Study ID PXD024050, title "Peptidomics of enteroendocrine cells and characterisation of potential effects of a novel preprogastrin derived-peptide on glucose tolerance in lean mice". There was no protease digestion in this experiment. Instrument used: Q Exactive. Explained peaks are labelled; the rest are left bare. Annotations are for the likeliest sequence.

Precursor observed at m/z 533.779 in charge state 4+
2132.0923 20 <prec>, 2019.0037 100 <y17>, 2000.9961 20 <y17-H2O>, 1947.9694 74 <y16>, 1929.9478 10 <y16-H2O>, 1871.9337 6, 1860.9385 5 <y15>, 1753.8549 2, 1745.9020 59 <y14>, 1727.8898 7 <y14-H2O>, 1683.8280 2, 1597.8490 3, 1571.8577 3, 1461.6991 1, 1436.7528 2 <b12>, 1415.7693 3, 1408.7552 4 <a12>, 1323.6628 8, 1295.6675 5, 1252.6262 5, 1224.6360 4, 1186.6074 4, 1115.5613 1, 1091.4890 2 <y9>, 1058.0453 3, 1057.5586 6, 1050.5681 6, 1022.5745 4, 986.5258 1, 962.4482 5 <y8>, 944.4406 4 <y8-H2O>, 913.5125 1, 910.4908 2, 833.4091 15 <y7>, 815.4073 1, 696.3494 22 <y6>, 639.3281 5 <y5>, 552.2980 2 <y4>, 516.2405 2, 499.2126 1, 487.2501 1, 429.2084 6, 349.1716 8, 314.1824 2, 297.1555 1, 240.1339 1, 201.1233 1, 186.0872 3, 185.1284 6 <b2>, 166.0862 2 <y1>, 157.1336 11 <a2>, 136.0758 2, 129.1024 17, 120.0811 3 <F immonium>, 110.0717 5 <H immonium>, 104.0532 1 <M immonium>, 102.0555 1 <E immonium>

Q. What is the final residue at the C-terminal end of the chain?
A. F, phenylalanine.

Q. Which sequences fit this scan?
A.
  LASDKREKIEEHGSMRVF - 0.99

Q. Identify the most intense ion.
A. The signal at m/z 2019.0037 is annotated y17: the last 17 residues (ASDKREKIEEHGSMRVF), charge 1+.

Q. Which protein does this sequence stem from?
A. Major urinary protein 4 (Mup4, P11590), residues 40 to 57.

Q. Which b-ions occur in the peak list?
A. b2 and b12.

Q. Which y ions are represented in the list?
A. y1, y4, y5, y6, y7, y8, y9, y14, y15, y16 and y17.